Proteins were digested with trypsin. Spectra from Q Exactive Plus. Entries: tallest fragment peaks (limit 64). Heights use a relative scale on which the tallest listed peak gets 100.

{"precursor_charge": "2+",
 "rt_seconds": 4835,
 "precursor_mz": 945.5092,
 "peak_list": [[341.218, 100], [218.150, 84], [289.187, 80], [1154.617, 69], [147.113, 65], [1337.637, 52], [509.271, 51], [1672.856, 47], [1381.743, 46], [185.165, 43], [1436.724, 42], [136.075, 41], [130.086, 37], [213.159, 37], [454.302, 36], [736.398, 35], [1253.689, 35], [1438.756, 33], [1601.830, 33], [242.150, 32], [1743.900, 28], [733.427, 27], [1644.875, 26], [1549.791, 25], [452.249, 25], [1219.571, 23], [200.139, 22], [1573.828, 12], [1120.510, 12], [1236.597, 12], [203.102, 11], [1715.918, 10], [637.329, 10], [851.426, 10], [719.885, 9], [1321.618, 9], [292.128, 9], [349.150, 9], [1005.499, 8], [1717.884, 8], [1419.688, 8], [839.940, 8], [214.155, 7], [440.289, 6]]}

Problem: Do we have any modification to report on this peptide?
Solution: No, none.

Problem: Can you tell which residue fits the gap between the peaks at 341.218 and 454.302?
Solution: The peaks are 113.084 apart, matching leucine or isoleucine (L/I) with residue mass 113.084.

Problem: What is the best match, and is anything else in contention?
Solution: VLQIVTNRDDVQGYAAK
Match probability: 99%

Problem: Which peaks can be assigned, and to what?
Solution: {"130.086": "y1-NH3", "136.075": "Imm-Y", "147.113": "y1", "185.165": "a2", "200.139": "y2-H2O", "213.159": "b2", "214.155": "LQ-CO internal", "218.150": "y2", "242.150": "LQ internal", "289.187": "y3", "292.128": "GYA internal", "341.218": "b3", "349.150": "QGY internal", "452.249": "y4", "454.302": "b4", "509.271": "y5", "637.329": "y6", "719.885": "b13++", "736.398": "y7", "851.426": "y8", "1154.617": "b10", "1219.571": "y11-NH3", "1236.597": "y11", "1253.689": "b11", "1337.637": "y12", "1381.743": "b12", "1419.688": "y13-NH3", "1436.724": "y13", "1438.756": "b13", "1549.791": "y14", "1573.828": "a14", "1601.830": "b14", "1644.875": "a15", "1672.856": "b15", "1743.900": "b16"}

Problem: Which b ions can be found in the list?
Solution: b2, b3, b4, b10, b11, b12, b13, b14, b15 and b16.

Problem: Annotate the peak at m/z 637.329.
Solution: The signal at m/z 637.329 corresponds to y6, namely the last 6 residues (QGYAAK), charge 1+.

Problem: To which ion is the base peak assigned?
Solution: It is b3 at m/z 341.218: the first 3 residues (VLQ), charge 1+.